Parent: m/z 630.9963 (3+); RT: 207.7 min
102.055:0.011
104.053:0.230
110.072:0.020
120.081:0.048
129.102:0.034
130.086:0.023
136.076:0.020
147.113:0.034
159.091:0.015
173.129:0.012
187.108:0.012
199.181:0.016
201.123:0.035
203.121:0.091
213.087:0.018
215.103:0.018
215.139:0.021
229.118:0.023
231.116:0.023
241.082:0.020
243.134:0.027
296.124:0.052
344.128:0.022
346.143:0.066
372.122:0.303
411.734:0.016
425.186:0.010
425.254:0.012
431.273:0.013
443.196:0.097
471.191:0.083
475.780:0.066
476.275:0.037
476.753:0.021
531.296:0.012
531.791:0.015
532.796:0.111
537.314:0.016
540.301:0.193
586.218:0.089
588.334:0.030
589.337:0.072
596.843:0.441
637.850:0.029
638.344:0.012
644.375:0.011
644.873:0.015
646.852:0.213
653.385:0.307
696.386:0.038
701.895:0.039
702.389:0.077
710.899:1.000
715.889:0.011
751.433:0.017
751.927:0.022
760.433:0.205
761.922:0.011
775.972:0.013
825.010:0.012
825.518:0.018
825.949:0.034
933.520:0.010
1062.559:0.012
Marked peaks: 102.055 [imm(E)], 104.053 [imm(M)], 129.102 [y1-H2O], 130.086 [y1-NH3], 136.076 [imm(Y)], 147.113 [y1], 173.129 [int(TV-CO)], 187.108 [int(VD-CO)], 201.123 [int(TV)], 203.121 [int(MV-CO)], 213.087 [a2], 215.103 [int(VD)], 215.139 [int(IE-CO)], 229.118 [int(DI)], 231.116 [int(MV)], 241.082 [b2], 243.134 [int(IE)], 344.128 [a3], 346.143 [int(MVD)], 372.122 [b3], 425.254 [y7 2+], 431.273 [y4], 443.196 [a4], 471.191 [b4], 475.780 [y8 2+], 531.296 [y9-H2O 2+], 531.791 [y9-NH3 2+], 540.301 [y9 2+], 586.218 [b5], 588.334 [y10-NH3 2+], 596.843 [y10 2+], 644.375 [y11-H2O 2+], 644.873 [y11-NH3 2+], 653.385 [y11 2+], 701.895 [y12-H2O 2+], 702.389 [y12-NH3 2+], 710.899 [y12 2+], 751.433 [y13-H2O 2+], 751.927 [y13-NH3 2+], 760.433 [y13 2+], 825.949 [y14 2+], 933.520 [y8-NH3], 1062.559 [y9-NH3]
Matches: {"[Gln->pyro-Glu]-QEMVDIIETVYRGARK": "firm, 99%"}
Modifications: cyclisation to pyroglutamate on the N-terminus
Formula: C82H135N23O26S
Theoretical neutral mass: 1889.9669 Da
Explained intensity: 83%
Cleavages seen: 10 of 15
Protein's organism: Homo sapiens
Observed mass: 1889.967 Da
Residues the ladder does not order: Q1-E2, V10-R12, G13-R15

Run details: In terms of species, the sample is from Homo sapiens. Cleavage enzyme: trypsin. How were the ions fragmented? By HCD.